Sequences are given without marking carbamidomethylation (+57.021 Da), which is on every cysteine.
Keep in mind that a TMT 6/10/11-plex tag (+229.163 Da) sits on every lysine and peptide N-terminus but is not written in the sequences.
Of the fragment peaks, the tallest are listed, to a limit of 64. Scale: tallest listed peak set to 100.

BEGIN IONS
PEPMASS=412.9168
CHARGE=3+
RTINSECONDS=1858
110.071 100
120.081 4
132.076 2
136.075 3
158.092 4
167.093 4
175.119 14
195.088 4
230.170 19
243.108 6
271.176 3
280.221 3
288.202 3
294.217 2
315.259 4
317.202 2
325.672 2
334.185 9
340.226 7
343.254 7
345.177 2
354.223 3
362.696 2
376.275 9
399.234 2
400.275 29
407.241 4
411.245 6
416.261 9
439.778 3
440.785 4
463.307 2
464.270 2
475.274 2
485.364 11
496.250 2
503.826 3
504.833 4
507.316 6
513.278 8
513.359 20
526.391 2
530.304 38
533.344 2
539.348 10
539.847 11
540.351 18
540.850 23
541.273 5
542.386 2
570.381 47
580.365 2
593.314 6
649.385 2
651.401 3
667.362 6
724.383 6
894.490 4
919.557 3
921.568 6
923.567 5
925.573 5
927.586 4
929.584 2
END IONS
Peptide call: LGLGHNQIR
P(correct): 99%
Other candidates: n/a
Mods: only the fixed ones
Formula: C51[13C]4H94N17[15N]O14
Theoretical neutral mass: 1235.7301 Da
Protein: Biglycan (Bgn, P28653)
Taxon: Mus musculus
Stretches of unproven order: none
Interpreted peaks: 110.071: H immonium, 158.092: y_1-NH3, 167.093: int GH-CO, 175.119: y_1, 195.088: int GH, 230.170: cleaved tag, 243.108: int NQ, 271.176: y_2-NH3, 288.202: y_2, 315.259: a_1, 325.672: y_5-NH3(2+), 334.185: y_5(2+), 343.254: b_1, 354.223: b_5(2+), 362.696: y_6(2+), 399.234: y_3-NH3, 400.275: b_2, 407.241: p-NH3(3+), 411.245: b_6(2+), 416.261: y_3, 475.274: b_7(2+), 485.364: a_3, 513.278: y_4-NH3, 513.359: b_3, 530.304: y_4, 542.386: a_4, 570.381: b_4, 667.362: y_5, 724.383: y_6, 894.490: y_8

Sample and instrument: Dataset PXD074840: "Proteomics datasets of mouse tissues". The sample originates from Mus musculus. Recorded for this sample: strain: C57BL/6N; sex: male and female mixed in TMT set. Peptides were generated by digestion with trypsin. These are HCD spectra acquired on Orbitrap Exploris 240.